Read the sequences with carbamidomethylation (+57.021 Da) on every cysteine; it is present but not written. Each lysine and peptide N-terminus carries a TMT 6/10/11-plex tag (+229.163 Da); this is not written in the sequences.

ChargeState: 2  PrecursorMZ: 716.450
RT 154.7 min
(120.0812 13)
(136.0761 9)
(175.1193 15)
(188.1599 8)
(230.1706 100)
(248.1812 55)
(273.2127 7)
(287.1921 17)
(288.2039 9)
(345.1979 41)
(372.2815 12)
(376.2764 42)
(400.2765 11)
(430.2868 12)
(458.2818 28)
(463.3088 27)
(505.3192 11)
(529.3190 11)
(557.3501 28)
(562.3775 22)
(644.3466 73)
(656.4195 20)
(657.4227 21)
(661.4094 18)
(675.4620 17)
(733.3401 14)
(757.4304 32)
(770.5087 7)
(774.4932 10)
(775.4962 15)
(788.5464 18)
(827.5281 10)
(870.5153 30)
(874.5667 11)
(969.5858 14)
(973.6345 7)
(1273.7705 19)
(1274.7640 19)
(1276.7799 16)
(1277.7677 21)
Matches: {"GIEDIIVSK": 0.90}
Modifications: only the fixed ones; Molecular formula: C59[13C]8H116N12[15N]2O19; Monoisotopic mass: 1430.8750 Da; Matched intensity: 49%; Source protein: Crooked neck-like protein 1 (CRNKL1, Q9BZJ0); Position in protein: 467-475; Measured neutral mass: 1430.885 Da; Order taken from the database: none
Peak assignments: {"230.1706": "whole tag", "287.1921": "b1", "372.2815": "a2", "376.2764": "y1", "400.2765": "b2", "463.3088": "y2", "529.3190": "b3", "562.3775": "y3", "644.3466": "b4", "675.4620": "y4", "757.4304": "b5", "788.5464": "y5", "870.5153": "b6", "969.5858": "b7"}

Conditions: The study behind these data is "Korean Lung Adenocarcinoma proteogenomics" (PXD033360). Derived from Homo sapiens. Recorded for this sample: material: lung tissue; clinical group: never-smoker lung adenocarcinoma without EGFR or ALK alteration; extract: tryptic peptides, high-pH reversed-phase fraction, global proteome; fraction: 24. For digestion, trypsin was used. Run on Q Exactive, fragmented with HCD.